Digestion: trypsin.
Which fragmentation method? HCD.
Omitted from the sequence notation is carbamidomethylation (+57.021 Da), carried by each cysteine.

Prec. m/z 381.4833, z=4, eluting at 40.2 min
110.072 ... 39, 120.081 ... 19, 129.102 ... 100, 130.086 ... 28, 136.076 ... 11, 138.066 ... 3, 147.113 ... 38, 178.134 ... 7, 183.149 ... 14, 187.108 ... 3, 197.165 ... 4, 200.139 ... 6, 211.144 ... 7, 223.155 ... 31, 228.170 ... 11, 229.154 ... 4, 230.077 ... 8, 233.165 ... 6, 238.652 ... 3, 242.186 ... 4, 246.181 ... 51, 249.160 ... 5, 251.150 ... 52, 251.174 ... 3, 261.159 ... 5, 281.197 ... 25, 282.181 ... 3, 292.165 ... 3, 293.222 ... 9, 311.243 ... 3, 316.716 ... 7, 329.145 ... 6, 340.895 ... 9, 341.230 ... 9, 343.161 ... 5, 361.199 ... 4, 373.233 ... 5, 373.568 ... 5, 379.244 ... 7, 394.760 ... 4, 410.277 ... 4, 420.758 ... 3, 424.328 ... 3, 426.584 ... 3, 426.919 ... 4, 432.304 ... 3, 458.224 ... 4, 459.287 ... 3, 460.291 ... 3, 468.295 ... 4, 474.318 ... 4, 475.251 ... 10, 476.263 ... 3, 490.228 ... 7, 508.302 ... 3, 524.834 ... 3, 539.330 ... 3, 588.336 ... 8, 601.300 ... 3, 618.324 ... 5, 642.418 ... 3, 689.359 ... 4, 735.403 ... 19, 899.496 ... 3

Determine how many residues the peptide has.
Length: 13 residues.

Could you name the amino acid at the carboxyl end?
Lysine (K).

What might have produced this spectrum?
HLKPLAKFLNDVK, 0.99

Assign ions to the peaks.
110.072 (immonium H), 120.081 (immonium F), 129.102 (y1-H2O), 130.086 (y1-NH3), 147.113 (y1), 183.149 (int PL-CO), 200.139 (int AK), 211.144 (int PL), 223.155 (a2), 228.170 (y2-H2O), 229.154 (y2-NH3), 230.077 (int ND), 233.165 (int FL-CO), 238.652 (b4++), 242.186 (int LK), 246.181 (y2), 251.150 (b2), 261.159 (int FL), 282.181 (int PLA), 329.145 (int NDV), 343.161 (int LND), 379.244 (b3), 394.760 (b7++), 410.277 (int KPLA), 426.584 (b11+++), 426.919 (b11+++ iso1), 458.224 (y4-NH3), 459.287 (b8-H2O++), 460.291 (int LAKF), 468.295 (b8++), 475.251 (y4), 490.228 (int FLND), 524.834 (b9++), 588.336 (y5), 735.403 (y6)

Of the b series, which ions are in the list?
b2, b3, b4, b7, b8, b9 and b11.

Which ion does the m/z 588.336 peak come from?
The peak at m/z 588.336 is assigned to y5, which represents the last 5 residues (LNDVK), charge 1+.

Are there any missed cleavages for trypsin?
1 found, after K7.